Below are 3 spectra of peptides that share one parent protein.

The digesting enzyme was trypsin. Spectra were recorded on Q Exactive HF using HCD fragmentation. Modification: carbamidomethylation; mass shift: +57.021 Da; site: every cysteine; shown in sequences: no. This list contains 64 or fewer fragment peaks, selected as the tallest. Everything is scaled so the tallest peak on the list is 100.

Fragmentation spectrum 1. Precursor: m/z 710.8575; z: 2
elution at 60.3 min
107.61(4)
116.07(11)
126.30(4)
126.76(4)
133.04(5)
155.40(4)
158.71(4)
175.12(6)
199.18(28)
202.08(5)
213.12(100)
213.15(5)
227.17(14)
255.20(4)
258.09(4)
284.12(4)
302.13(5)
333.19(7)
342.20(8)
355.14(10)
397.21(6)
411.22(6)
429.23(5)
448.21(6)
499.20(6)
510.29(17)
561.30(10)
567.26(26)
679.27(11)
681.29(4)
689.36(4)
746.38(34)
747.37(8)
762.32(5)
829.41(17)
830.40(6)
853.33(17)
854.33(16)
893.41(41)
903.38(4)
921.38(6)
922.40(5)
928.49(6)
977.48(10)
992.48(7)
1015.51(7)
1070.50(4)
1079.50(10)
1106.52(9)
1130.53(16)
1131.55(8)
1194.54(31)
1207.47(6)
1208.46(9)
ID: ILDSVM[Oxidation]GQLDASR, probability 99%
Ions assigned:
* 175.12 = y_1 +R
* 333.19 = y_3 +AS
* 448.21 = y_4 +D
* 561.30 = y_5 +L
* 689.36 = y_6 +Q
* 746.38 = y_7 +G
* 893.41 = y_8 +M[Oxidation]
* 992.48 = y_9 +V
* 1079.50 = y_10 +S
* 1194.54 = y_11 +D
* 227.17 = b_2 +IL
* 342.20 = b_3 +D
* 429.23 = b_4 +S
* 829.41 = y_8-CH4SO
* 928.49 = y_9-CH4SO
* 1015.51 = y_10-CH4SO
* 1130.53 = y_11-CH4SO
* 411.22 = b_4-H2O
* 510.29 = b_5-H2O
* 1070.50 = b_10-H2O
* 199.18 = a_2
* 302.13 = DSV internal

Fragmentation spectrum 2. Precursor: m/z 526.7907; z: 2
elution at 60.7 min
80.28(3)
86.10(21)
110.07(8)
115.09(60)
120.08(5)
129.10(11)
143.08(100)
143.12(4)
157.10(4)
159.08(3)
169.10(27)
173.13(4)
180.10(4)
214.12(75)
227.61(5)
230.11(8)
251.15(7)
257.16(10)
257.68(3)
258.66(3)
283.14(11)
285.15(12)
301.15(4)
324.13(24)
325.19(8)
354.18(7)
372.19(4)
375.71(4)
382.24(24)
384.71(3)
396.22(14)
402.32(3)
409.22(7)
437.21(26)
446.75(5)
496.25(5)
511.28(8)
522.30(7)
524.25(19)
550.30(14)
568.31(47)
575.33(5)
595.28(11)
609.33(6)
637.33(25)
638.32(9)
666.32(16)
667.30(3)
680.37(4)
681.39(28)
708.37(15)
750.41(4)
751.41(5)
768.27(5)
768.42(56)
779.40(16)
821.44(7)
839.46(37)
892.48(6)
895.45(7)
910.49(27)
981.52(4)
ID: AAAASLGEHIL, probability 99%
Ions assigned:
* 382.24 = y_3 +HIL
* 511.28 = y_4 +E
* 568.31 = y_5 +G
* 681.39 = y_6 +L
* 768.42 = y_7 +S
* 384.71 = y_7++
* 839.46 = y_8 +A
* 910.49 = y_9 +A
* 143.08 = b_2 +AA
* 214.12 = b_3 +A
* 285.15 = b_4 +A
* 372.19 = b_5 +S
* 550.30 = y_5-H2O
* 750.41 = y_7-H2O
* 375.71 = y_7-H2O++
* 821.44 = y_8-H2O
* 892.48 = y_9-H2O
* 446.75 = y_9-H2O++
* 354.18 = b_5-H2O
* 115.09 = a_2
* 257.16 = a_4
* 159.08 = AS internal
* 230.11 = AAS internal
* 251.15 = HI internal
* 301.15 = AAAS internal
* 324.13 = GEH internal
* 437.21 = LGEH internal
* 86.10 = imm(L/I)
* 110.07 = imm(H)

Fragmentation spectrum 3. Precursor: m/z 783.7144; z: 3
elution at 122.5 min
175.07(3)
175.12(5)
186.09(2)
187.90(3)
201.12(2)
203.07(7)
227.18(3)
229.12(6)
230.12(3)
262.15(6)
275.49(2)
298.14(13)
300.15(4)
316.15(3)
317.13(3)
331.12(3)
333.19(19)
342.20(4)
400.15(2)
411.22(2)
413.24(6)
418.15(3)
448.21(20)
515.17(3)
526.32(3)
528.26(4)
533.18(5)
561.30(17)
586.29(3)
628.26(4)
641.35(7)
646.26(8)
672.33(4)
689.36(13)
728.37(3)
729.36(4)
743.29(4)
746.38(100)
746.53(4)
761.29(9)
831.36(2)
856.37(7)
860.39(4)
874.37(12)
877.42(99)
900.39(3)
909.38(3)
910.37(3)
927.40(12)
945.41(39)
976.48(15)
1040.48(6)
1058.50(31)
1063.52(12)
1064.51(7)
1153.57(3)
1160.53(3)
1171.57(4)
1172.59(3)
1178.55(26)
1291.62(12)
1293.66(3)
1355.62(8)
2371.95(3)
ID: SDSQDLDLAILDSVMGQLDASR, probability 98%
Ions assigned:
* 175.12 = y_1 +R
* 262.15 = y_2 +S
* 333.19 = y_3 +A
* 448.21 = y_4 +D
* 561.30 = y_5 +L
* 689.36 = y_6 +Q
* 746.38 = y_7 +G
* 877.42 = y_8 +M
* 976.48 = y_9 +V
* 1063.52 = y_10 +S
* 1178.55 = y_11 +D
* 1291.62 = y_12 +L
* 203.07 = b_2 +SD
* 418.15 = b_4 +SQ
* 533.18 = b_5 +D
* 646.26 = b_6 +L
* 761.29 = b_7 +D
* 874.37 = b_8 +L
* 945.41 = b_9 +A
* 1058.50 = b_10 +I
* 1171.57 = b_11 +L
* 672.33 = y_6-NH3
* 728.37 = y_7-H2O
* 729.36 = y_7-NH3
* 860.39 = y_8-NH3
* 1160.53 = y_11-H2O
* 400.15 = b_4-H2O
* 515.17 = b_5-H2O
* 628.26 = b_6-H2O
* 743.29 = b_7-H2O
* 856.37 = b_8-H2O
* 927.40 = b_9-H2O
* 1040.48 = b_10-H2O
* 1153.57 = b_11-H2O
* 1355.62 = b_13-H2O
* 175.07 = a_2
* 186.09 = GQ internal
* 201.12 = DL-CO internal
* 227.18 = IL internal
* 229.12 = DL internal
* 298.14 = LDS-H2O internal
* 300.15 = DLA internal
* 316.15 = LDS internal
* 317.13 = MGQ internal
* 331.12 = DSQ internal
* 342.20 = LDL internal
* 413.24 = LDLA internal

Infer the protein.
Aminopeptidase NAALADL1 (Naaladl1, Q7M758, Mus musculus).

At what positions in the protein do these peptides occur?
SDSQDLDLAILDSVMGQLDASR (40-61), ILDSVMGQLDASR (49-61), AAAASLGEHIL (635-645).

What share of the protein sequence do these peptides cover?
33 of 745 residues, which is 4%.